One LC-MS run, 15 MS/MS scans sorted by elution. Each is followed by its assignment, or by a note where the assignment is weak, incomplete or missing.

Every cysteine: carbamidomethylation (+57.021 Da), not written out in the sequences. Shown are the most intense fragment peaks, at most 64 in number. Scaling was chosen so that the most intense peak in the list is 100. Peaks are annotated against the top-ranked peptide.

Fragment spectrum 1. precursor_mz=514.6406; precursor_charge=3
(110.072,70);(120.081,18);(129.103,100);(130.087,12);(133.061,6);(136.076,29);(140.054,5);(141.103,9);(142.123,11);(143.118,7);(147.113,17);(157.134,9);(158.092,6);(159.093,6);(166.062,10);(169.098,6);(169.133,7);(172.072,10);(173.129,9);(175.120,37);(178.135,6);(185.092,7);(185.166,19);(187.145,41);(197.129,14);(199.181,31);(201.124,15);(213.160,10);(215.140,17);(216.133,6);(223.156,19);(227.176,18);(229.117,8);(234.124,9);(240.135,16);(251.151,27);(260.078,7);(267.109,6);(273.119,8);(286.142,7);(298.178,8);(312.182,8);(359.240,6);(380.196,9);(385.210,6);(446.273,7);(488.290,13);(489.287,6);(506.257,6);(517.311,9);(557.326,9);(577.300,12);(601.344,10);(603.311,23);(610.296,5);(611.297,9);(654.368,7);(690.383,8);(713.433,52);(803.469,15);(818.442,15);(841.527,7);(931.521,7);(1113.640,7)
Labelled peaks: 175.120 y1, 446.273 y4, 713.433 y7, 841.527 y8, 1113.640 y11, 557.326 y11²⁺, 215.140 b2, 158.092 y1-NH3, 197.129 b2-H2O, 298.178 b3-H2O, 187.145 a2, 273.119 int. SGQ
Proposed peptide: LTTISGQKPAVTVAR 90%
Calculated mass: 1540.8937 Da; Matched intensity: 23%; Cleavages seen: 6 of 14; Peptide ends: one end was not made by the enzyme; Order not fixed by the main ion series: L1-T2, T3-I4, S5-Q7, P9-V11, T12-A14

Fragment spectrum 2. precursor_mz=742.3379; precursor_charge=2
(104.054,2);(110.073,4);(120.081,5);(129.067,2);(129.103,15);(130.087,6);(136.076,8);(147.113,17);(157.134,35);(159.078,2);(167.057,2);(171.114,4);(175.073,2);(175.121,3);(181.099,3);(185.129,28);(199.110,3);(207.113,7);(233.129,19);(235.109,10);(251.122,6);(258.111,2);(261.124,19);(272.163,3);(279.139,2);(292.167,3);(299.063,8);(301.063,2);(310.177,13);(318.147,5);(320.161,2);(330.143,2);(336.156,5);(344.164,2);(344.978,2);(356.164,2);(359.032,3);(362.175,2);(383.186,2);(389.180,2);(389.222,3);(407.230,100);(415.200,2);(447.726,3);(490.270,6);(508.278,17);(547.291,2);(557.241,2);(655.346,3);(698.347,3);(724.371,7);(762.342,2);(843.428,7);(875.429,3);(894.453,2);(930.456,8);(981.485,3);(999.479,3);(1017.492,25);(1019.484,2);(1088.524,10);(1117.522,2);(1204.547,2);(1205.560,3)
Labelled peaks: 175.121 y1, 762.342 y6, 875.429 y7, 1117.522 y10, 1204.547 y11, 251.122 a2, 104.054 imm M, 120.081 imm F, 1205.560 y11+i
Proposed peptide: MFSGNAINETENR via the M+1 peak 45%

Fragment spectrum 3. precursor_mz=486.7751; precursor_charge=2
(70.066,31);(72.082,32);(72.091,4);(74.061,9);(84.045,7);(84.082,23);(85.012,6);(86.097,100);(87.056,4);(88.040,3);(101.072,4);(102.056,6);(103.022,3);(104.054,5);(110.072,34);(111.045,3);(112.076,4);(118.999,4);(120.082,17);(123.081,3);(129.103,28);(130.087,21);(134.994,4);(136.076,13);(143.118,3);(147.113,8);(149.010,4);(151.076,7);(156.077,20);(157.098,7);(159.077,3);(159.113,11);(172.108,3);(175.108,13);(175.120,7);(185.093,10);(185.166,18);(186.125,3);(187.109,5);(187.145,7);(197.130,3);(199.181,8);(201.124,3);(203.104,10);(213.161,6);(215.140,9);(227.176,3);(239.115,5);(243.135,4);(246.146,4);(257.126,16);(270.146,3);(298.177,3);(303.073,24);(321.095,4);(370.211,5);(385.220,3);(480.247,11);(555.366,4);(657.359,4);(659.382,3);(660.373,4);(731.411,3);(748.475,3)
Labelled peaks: 156.077 y1, 257.126 y2, 370.211 y3, 657.359 y6, 203.104 b2, 239.115 y2-H2O, 185.093 b2-H2O, 298.177 b3-H2O, 74.061 a1, 175.108 a2, 159.113 int. SV-CO, 185.166 int. VI-CO, 187.109 int. SV, 187.145 int. TL-CO, 197.130 int. TL-H2O, 213.161 int. VI, 215.140 int. TL, 72.082 imm V, 86.097 imm L/I, 110.072 imm H
Proposed peptide: TTLTSVITH 80%

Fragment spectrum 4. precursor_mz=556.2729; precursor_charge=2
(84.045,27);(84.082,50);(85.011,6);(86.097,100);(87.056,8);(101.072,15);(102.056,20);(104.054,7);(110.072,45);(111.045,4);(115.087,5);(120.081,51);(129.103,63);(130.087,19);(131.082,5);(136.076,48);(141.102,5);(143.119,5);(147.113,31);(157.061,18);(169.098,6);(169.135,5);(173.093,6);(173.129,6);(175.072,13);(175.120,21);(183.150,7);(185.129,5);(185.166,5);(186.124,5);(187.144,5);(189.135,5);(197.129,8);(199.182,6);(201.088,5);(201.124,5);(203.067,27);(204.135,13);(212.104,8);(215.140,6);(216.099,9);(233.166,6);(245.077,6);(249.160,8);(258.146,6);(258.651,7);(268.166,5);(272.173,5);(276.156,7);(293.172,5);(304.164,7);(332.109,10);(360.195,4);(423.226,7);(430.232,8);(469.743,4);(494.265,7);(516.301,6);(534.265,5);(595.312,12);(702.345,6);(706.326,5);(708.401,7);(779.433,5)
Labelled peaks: 147.113 y1, 276.156 y2, 423.226 y3, 494.265 y4, 595.312 y5, 708.401 y6, 779.433 y7, 203.067 b2, 332.109 b3, 129.103 y1-H2O, 130.087 y1-NH3, 258.146 y2-H2O, 175.072 a2, 84.045 imm E-H2O, 84.082 imm K-NH3, 86.097 imm L/I, 102.056 imm E, 120.081 imm F
Proposed peptide: SDEAITAFEK via the M+1 peak 99%
Calculated mass: 1109.5241 Da; Matched intensity: 54%; Cleavages seen: 8 of 9; Order not fixed by the main ion series: S1-D2

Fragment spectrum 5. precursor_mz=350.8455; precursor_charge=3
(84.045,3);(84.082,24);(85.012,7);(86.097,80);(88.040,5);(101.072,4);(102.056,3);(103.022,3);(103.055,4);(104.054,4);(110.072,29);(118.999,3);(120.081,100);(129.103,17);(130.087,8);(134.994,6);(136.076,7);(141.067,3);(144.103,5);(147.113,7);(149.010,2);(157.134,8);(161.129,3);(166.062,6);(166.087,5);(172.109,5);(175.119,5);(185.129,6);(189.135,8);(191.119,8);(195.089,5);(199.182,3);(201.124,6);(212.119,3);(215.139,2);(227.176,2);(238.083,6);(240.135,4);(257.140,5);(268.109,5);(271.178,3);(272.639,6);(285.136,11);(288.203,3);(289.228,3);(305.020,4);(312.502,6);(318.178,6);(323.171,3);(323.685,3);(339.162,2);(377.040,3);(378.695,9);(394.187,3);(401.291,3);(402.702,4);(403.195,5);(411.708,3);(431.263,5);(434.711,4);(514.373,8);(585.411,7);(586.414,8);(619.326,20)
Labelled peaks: 189.135 y1, 318.178 y2, 431.263 y3, 619.326 y5, 378.695 y6²⁺, 172.109 y1-NH3, 195.089 int. HG, 257.140 int. FH-CO, 285.136 int. FH, 84.045 imm E-H2O, 86.097 imm L/I, 102.056 imm E, 104.054 imm M, 110.072 imm H, 120.081 imm F
Proposed peptide: FFHGMLER(me) 55%; alternatively FFHGMLE(me)R 15%

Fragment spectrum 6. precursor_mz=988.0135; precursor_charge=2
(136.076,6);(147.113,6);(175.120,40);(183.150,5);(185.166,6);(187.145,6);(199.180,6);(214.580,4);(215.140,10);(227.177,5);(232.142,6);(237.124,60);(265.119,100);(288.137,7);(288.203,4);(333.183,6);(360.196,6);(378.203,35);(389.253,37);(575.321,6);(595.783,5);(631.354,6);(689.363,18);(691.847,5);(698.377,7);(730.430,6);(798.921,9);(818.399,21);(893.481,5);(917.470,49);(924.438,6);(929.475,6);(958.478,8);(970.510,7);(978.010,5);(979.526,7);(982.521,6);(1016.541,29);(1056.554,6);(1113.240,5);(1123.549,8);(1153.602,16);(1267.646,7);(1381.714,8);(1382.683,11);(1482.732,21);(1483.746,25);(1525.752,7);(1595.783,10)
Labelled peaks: 175.120 y1, 288.203 y2, 389.253 y3, 575.321 y5, 689.363 y6, 818.399 y7, 917.470 y8, 1016.541 y9, 1153.602 y10, 1267.646 y11, 1482.732 y13, 265.119 b2, 378.203 b3, 1056.554 b9, 360.196 b3-H2O, 237.124 a2, 978.010 precursor-H2O²⁺, 187.145 int. LT-CO, 199.180 int. IL-CO, 215.140 int. LT, 227.177 int. IL, 136.076 imm Y, 1483.746 y13+i
Proposed peptide: TYILTNNHVVENADTIR via the M+2 peak 98%
Calculated mass: 1972.0014 Da; Matched intensity: 75%; Cleavages seen: 13 of 16; Order not fixed by the main ion series: T1-Y2, T5-N6, A13-D14

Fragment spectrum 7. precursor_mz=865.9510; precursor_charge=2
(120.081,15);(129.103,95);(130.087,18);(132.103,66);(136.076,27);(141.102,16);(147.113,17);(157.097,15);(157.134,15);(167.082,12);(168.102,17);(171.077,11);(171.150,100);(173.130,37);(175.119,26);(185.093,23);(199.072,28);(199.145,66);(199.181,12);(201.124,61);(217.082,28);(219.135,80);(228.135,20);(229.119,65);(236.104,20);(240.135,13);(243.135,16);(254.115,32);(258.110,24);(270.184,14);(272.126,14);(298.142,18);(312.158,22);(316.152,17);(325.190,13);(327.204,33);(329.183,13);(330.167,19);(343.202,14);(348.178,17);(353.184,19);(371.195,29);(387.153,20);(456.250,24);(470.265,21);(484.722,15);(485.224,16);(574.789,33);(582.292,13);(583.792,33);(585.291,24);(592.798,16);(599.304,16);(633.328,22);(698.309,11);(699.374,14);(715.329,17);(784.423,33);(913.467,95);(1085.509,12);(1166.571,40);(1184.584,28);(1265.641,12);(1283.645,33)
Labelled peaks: 132.103 y1, 219.135 y2, 348.178 y3, 199.145 b2, 327.204 b3, 456.250 b4, 585.291 b5, 784.423 b7, 913.467 b8, 1184.584 b11, 592.798 b11²⁺, 1283.645 b12, 201.124 y2-H2O, 330.167 y3-H2O, 1166.571 b11-H2O, 583.792 b11-H2O²⁺, 1265.641 b12-H2O, 633.328 b12-H2O²⁺, 171.150 a2, 157.097 int. PS-CO, 167.082 int. PS-H2O, 185.093 int. PS, 199.072 int. ES-H2O, 217.082 int. ES, 228.135 int. VQ, 229.119 int. VE, 254.115 int. PSS-H2O, 258.110 int. QE, 272.126 int. PSS, 298.142 int. AEP, 316.152 int. VES, 329.183 int. EKA, 371.195 int. PSSV, 387.153 int. QEE, 470.265 int. PSSVV, 599.304 int. PSSVVE
Proposed peptide: VVQEEKAEPSSVVESI via the M+1 peak 99%
Calculated mass: 1728.8782 Da; Matched intensity: 68%; Cleavages seen: 11 of 15; Order not fixed by the main ion series: K6-A7, P9-S11

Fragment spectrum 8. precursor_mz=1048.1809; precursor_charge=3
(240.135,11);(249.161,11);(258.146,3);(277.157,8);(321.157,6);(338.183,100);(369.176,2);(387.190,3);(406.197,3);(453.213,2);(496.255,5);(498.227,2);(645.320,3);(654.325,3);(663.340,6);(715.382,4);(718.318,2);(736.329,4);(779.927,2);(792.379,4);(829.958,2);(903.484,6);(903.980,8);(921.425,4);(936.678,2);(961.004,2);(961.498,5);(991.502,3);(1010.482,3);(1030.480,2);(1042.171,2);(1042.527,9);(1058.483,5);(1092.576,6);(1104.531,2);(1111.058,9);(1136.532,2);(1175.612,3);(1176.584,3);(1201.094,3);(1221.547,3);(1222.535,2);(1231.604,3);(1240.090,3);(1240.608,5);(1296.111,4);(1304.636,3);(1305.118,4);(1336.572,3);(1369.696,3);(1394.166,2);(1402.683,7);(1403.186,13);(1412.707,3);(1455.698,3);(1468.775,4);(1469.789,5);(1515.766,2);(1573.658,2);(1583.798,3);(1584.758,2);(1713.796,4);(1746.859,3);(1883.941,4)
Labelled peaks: 338.183 y2, 453.213 y3, 736.329 y6, 991.502 y8, 496.255 y8²⁺, 715.382 y12²⁺, 829.958 y14²⁺, 903.484 y15²⁺, 961.004 y16²⁺, 1042.527 y17²⁺, 1111.058 y18²⁺, 1240.090 y20²⁺, 1304.636 y21²⁺, 277.157 b2, 406.197 b3, 663.340 b5, 792.379 b6, 921.425 b7, 1058.483 b8, 1221.547 b9, 1336.572 b10, 1402.683 b23²⁺, 321.157 y2-NH3, 718.318 y6-H2O, 1412.707 y12-NH3, 1231.604 y20-NH3²⁺, 1296.111 y21-NH3²⁺, 645.320 b5-H2O, 1394.166 b23-NH3²⁺, 249.161 a2, 1042.171 precursor-NH3³⁺, 240.135 int. EK-H2O, 258.146 int. EK, 369.176 int. EKE-H2O, 387.190 int. EKE, 903.980 y15²⁺+i, 961.498 y16²⁺+i, 1403.186 b23²⁺+i
Proposed peptide: IYEKEEEHYDFTKPLVEVRPGEDYR via the M+1 peak 99%
Calculated mass: 3140.5091 Da; Matched intensity: 78%; Cleavages seen: 15 of 24; Order not fixed by the main ion series: I1-Y2, T12-K13, P14-E17, V18-R19, P20-E22, Y24-R25

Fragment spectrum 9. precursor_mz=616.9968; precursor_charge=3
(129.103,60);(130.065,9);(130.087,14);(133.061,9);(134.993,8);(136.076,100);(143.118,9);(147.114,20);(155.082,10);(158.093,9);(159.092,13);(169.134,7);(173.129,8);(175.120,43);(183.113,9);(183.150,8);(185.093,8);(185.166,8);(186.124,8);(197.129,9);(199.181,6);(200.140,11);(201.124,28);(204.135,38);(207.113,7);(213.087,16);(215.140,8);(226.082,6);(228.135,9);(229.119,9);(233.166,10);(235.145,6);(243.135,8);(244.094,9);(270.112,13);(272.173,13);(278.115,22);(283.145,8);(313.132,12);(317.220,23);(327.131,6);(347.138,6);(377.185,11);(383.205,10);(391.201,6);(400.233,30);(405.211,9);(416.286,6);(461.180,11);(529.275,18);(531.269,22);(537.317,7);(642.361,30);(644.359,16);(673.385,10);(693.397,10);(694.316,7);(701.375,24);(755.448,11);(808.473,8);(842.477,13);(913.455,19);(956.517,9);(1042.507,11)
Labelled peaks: 147.114 y1, 204.135 y2, 317.220 y3, 416.286 y4, 693.397 y6, 531.269 b5, 644.359 b6, 701.375 b7, 913.455 b9, 1042.507 b10, 129.103 y1-H2O, 130.087 y1-NH3, 186.124 y2-H2O, 391.201 b8-NH3²⁺, 673.385 a7, 228.135 int. GIG, 270.112 int. GPD, 278.115 int. GYG, 377.185 int. NYV, 136.076 imm Y
Proposed peptide: RPGYGIGPDEINYVIGK via the M+1 peak 99%
Calculated mass: 1846.9577 Da; Matched intensity: 47%; Cleavages seen: 10 of 16; Order not fixed by the main ion series: R1-G5, P8-D9, N12-Y13

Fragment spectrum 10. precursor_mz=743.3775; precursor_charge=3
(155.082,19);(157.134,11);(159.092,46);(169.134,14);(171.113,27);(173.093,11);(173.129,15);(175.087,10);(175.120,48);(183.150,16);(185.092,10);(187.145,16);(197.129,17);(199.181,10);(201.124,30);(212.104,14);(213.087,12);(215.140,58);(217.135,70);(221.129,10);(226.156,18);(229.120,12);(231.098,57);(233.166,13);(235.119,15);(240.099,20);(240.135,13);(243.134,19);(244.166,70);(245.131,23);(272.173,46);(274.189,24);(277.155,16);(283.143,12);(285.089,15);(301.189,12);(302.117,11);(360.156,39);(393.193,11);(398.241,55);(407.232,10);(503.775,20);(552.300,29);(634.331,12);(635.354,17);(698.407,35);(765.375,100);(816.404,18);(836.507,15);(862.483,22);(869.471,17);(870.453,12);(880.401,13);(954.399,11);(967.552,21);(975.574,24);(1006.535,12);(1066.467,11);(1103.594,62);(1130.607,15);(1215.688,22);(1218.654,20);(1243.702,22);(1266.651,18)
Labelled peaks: 244.166 y2, 301.189 y3, 398.241 y4, 869.471 y8, 1006.535 y9, 503.775 y9²⁺, 1103.594 y10, 552.300 y10²⁺, 1266.651 y11, 243.134 b2, 226.156 y2-H2O, 215.140 a2, 360.156 int. PFD
Proposed peptide: LEPFDTGSIYPHEQTLPGPK via the M+2 peak 90%
Calculated mass: 2225.1004 Da; Matched intensity: 28%; Cleavages seen: 8 of 19; Order not fixed by the main ion series: L1-E2, P3-I9, E13-L16, P19-K20

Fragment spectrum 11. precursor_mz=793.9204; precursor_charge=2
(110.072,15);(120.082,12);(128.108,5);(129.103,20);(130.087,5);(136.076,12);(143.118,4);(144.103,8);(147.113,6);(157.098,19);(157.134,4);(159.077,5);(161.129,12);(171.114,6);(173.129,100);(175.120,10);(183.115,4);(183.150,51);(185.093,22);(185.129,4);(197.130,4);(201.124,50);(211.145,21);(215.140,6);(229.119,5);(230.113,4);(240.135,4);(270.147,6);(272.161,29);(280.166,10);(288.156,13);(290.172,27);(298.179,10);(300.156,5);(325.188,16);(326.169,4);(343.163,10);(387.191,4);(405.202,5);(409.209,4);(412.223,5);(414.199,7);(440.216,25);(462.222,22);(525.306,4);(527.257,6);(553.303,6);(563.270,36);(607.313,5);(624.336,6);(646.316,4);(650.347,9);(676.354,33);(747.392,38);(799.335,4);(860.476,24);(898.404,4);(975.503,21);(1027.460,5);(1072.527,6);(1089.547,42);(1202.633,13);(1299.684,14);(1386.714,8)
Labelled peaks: 147.113 y1, 290.172 y2, 405.202 y3, 462.222 y4, 563.270 y5, 676.354 y6, 747.392 y7, 860.476 y8, 975.503 y9, 1089.547 y10, 1202.633 y11, 1299.684 y12, 650.347 y12²⁺, 1386.714 y13, 201.124 b2, 288.156 b3, 129.103 y1-H2O, 130.087 y1-NH3, 272.161 y2-H2O, 387.191 y3-H2O, 1072.527 y10-NH3, 183.115 b2-H2O, 270.147 b3-H2O, 173.129 a2, 157.098 int. SP-CO, 157.134 int. LA-CO, 159.077 int. TG, 183.150 int. PL-CO, 185.093 int. SP, 185.129 int. LA, 197.130 int. LT-H2O, 211.145 int. PL, 215.140 int. LT, 229.119 int. DL, 280.166 int. ISP-H2O, 298.179 int. ISP, 300.156 int. DLA, 325.188 int. PLN, 343.163 int. LND, 412.223 int. SPLN, 414.199 int. NDLA, 440.216 int. PLND, 553.303 int. PLNDL, 624.336 int. PLNDLA
Proposed peptide: SISPLNDLALTGDE(me)K 85%
Calculated mass: 1585.8199 Da; Matched intensity: 86%; Cleavages seen: 13 of 14; Order not fixed by the main ion series: S1-I2

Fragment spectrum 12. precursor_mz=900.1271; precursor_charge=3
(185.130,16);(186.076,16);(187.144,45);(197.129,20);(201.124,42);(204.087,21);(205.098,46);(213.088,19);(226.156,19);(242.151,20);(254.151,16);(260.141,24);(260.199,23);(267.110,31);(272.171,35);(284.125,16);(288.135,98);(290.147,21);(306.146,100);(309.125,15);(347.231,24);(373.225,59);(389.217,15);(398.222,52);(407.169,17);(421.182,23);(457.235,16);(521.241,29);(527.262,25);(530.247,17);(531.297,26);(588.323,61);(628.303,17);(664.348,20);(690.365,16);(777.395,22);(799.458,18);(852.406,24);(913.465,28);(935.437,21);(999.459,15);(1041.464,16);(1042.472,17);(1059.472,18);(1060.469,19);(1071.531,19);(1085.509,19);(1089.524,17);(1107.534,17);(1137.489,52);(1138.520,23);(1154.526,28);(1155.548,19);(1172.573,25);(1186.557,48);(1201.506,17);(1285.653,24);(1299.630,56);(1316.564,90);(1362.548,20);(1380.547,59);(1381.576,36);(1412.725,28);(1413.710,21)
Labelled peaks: 260.199 y2, 588.323 y5, 913.465 y8, 457.235 y8²⁺, 1085.509 y10, 1186.557 y11, 1299.630 y12, 1412.725 y13, 398.222 b3, 527.262 b4, 628.303 b5, 1059.472 b9, 530.247 b9²⁺, 1172.573 b10, 1285.653 b11, 1041.464 b9-H2O, 1042.472 b9-NH3, 521.241 b9-H2O²⁺, 1155.548 b10-NH3, 1060.469 b9+i
Proposed peptide: LFHETSENTLLIITGDHSTPCALK via the M+1 peak 99%
Calculated mass: 2696.3480 Da; Matched intensity: 30%; Cleavages seen: 12 of 23; Order not fixed by the main ion series: L1-H3, S6-T9, G15-D16, H17-T19, P20-A22, L23-K24

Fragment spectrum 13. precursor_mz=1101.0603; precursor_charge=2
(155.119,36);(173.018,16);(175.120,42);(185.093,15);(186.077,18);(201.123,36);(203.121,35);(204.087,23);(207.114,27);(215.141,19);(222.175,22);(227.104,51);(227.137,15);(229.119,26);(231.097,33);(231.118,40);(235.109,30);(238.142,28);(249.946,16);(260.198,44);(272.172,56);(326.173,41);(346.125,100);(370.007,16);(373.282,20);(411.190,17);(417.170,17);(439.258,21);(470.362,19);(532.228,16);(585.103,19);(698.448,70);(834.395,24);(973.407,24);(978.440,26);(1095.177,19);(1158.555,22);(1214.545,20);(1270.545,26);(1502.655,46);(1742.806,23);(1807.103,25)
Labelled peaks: 260.198 y2, 373.282 y3, 698.448 y6, 231.097 b2, 346.125 b3, 1502.655 b14, 1270.545 b12-H2O, 326.173 int. PEV, 439.258 int. PEVI
Proposed peptide: TEDIAFGATMHNVDPEVIIK via the M+1 peak 70%

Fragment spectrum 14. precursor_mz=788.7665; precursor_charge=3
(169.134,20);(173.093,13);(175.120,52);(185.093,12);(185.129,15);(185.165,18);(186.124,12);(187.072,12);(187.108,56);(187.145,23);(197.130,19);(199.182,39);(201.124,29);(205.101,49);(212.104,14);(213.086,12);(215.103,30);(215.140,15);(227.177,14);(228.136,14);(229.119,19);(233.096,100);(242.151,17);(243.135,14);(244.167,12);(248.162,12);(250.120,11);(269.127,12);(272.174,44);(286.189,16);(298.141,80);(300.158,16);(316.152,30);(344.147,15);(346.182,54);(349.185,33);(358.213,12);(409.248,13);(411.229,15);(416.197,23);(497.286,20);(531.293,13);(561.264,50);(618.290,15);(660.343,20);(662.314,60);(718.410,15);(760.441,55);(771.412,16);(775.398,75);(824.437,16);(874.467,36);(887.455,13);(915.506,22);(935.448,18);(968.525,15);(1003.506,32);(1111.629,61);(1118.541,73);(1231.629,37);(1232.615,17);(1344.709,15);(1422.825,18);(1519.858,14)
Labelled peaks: 248.162 y2, 718.410 y6, 935.448 b8, 358.213 y3-H2O, 250.120 a2
Proposed peptide: NYSKVDEVIELQNLTQIQTK via the M+1 peak 40%

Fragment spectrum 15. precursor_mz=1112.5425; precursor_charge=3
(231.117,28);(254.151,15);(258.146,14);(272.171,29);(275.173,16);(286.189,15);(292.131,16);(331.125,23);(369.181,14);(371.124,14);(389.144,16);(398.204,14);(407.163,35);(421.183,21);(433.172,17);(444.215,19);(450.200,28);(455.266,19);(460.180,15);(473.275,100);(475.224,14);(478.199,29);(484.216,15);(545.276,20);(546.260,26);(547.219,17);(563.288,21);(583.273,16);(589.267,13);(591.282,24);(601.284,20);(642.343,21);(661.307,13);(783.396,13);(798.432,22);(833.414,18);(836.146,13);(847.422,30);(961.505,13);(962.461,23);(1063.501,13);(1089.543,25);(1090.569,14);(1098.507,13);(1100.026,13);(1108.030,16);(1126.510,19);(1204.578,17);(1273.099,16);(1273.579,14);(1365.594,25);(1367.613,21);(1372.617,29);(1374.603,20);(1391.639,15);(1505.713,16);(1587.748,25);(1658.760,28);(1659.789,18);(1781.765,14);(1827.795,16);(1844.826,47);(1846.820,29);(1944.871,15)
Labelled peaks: 275.173 y2, 473.275 y4, 847.422 y8, 962.461 y9, 1587.748 y14, 1658.760 y15, 1844.826 y17, 1108.030 y21²⁺, 292.131 b3, 407.163 b4, 478.199 b5, 591.282 b6, 258.146 y2-NH3, 455.266 y4-H2O, 1827.795 y17-NH3, 389.144 b4-H2O, 460.180 b5-H2O, 1372.617 b27-NH3²⁺, 450.200 a5, 563.288 a6, 331.125 int. GSDA
Proposed peptide: FGSDALSIVDDGTLVGEAGYNKYDSEGTPTQK via the M+1 peak 90%
Calculated mass: 3333.5525 Da; Matched intensity: 43%; Cleavages seen: 12 of 31; Order not fixed by the main ion series: F1-S3, S7-D11, G12-V15, G16-E17, G19-Y23, S25-T28, P29-T30, Q31-K32

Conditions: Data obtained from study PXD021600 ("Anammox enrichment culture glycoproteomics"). Species in the dataset: Candidatus Kuenenia stuttgartensis and Candidatus Brocadia sapporoensis. The enzyme used for digestion was trypsin. Fragmentation: HCD; instrument: Q Exactive.